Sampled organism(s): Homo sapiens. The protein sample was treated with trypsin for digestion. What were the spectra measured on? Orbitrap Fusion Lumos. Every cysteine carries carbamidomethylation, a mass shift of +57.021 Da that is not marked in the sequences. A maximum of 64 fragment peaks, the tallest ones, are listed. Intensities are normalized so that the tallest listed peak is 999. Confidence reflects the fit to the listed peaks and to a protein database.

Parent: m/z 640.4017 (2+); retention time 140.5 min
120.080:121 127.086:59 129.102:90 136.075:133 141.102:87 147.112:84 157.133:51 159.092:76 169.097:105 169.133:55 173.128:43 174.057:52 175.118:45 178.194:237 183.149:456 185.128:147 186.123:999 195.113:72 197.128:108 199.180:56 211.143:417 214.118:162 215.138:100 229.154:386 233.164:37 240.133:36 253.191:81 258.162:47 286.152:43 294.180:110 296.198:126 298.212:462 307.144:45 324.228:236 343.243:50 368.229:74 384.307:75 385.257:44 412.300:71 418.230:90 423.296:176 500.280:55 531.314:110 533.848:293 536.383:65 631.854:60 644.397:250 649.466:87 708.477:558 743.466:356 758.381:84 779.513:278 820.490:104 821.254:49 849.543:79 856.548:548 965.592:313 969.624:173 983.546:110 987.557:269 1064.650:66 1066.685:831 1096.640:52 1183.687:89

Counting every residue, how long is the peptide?
It contains 12 residues.

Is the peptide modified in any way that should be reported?
No, nothing to report.

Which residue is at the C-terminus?
Lysine (K)

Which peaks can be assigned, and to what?
129.102 y1-H2O, 147.112 y1, 186.123 a2, 214.118 b2, 324.228 int(PLL), 418.230 y4, 423.296 int(VPLL), 531.314 y5, 533.848 y10^2, 536.383 int(PLLVL), 644.397 y6, 649.466 int(PLLVLI), 743.466 y7, 856.548 y8, 969.624 y9, 1066.685 y10

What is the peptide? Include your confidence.
NVPLLVLIEAAK
Match confidence: 99%

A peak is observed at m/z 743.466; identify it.
Identity of m/z 743.466: y7 - the last 7 residues (VLIEAAK), charge 1+.

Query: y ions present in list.
y1, y4, y5, y6, y7, y8, y9 and y10.